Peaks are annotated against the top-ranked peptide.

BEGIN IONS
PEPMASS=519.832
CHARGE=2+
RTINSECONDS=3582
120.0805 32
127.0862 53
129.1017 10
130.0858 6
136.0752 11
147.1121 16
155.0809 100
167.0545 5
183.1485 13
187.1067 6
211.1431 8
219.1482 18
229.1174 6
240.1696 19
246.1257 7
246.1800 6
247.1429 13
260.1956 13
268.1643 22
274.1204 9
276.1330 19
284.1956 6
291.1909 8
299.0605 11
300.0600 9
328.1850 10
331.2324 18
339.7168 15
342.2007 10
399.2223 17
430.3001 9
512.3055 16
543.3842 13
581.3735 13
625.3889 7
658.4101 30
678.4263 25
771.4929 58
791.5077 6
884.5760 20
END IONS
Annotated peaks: y_1 +K = 147.1121; y_2 +L = 260.1956; y_3 +A = 331.2324; y_4 +V = 430.3001; y_5 +I = 543.3842; y_6 +D = 658.4101; y_7 +L = 771.4929; y_8 +I = 884.5760; b_2 +GP = 155.0809; b_3 +I = 268.1643; y_1-H2O = 129.1017; y_1-NH3 = 130.0858; a_2 = 127.0862; a_3 = 240.1696; internal PI-CO = 183.1485; internal PI = 211.1431; internal LD = 229.1174; internal IVA = 284.1956; internal DIV = 328.1850; internal ILD = 342.2007; internal DIVA = 399.2223
Top candidate: GPILDIVALK
Match confidence: 0.99
Chemical formula: C49H87N11O13; Calculated monoisotopic mass: 1037.6485 Da; Share of listed intensity explained: 66%; Bond coverage: 8 of 9; From protein: U1 small nuclear ribonucleoprotein A-like isoform X1 (LOC116308596, A0A6P8J5F7); Measured neutral mass: 1037.649 Da; Stretches of unproven order: G1-P2

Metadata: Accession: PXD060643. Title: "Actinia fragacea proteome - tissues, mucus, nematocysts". Organism: Actinia fragacea. Sample details: extract: SDT buffer protein extract, trypsin digest. The protease here was trypsin. Spectra from Q Exactive HF.